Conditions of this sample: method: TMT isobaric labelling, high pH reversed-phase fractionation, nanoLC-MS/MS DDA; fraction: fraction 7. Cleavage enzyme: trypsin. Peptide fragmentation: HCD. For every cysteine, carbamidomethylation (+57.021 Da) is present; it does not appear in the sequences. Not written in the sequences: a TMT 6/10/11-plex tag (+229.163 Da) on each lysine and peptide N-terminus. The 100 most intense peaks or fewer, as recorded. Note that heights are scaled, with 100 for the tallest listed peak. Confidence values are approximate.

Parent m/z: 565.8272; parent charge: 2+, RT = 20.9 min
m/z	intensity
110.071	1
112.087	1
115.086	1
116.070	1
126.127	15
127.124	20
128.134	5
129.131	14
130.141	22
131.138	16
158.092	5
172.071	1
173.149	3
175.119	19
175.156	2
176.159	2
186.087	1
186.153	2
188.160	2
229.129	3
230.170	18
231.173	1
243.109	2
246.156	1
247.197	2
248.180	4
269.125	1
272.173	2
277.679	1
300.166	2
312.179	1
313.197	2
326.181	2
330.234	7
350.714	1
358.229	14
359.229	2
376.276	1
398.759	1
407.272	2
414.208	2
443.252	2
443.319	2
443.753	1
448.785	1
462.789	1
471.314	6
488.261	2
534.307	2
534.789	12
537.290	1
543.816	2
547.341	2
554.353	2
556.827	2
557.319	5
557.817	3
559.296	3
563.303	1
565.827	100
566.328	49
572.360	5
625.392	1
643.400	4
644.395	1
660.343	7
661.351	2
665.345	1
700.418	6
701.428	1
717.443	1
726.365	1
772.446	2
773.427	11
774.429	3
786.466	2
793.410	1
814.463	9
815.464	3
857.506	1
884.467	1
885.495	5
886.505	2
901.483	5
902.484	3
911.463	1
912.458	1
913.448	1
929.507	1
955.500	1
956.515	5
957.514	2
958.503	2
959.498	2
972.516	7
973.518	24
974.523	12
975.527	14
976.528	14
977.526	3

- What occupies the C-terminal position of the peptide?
  Arginine [R].

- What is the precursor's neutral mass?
  1129.640 Da, obtained as 2 × (m/z − 1.00728).

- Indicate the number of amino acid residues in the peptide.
  Its length is 9 residues.

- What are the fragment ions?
  175.12 y1 +R, 246.16 y2 +A, 488.26 y5 +GNA, 559.30 y6 +A, 660.34 y7 +T, 773.43 y8 +I, 358.23 b1 +Q, 471.31 b2 +I, 572.36 b3 +T, 643.40 b4 +A, 700.42 b5 +G, 814.46 b6 +N, 885.50 b7 +A, 158.09 y1-NH3, 229.13 y2-NH3, 300.17 y3-NH3, 414.21 y4-NH3, 554.35 b3-H2O, 625.39 b4-H2O, 330.23 a1, 443.32 a2, 786.47 a6, 857.51 a7, 556.83 p-H2O++, 557.32 p-NH3++, 565.83 p++, 172.07 GN internal, 186.09 NA internal, 243.11 AGN internal, 112.09 immonium R-NH3, 230.17 intact tag, 126.13 reporter, 127.12 reporter, 128.13 reporter, 129.13 reporter, 130.14 reporter, 131.14 reporter, 231.17 intact tag M+1, 359.23 b1 M+1, 557.82 p-NH3++ M+1, 566.33 p++ M+1, 661.35 y7 M+1, 774.43 y8 M+1, 815.46 b6 M+1, 886.51 b7 M+1

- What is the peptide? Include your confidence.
  1) QITAGNAAR, 99%

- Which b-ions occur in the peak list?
  b1, b2, b3, b4, b5, b6 and b7.

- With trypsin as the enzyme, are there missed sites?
  None.

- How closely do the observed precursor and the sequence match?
  The calculated m/z comes out at 565.8276, for an error of -0.7 ppm.

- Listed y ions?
  y1, y2, y5, y6, y7 and y8.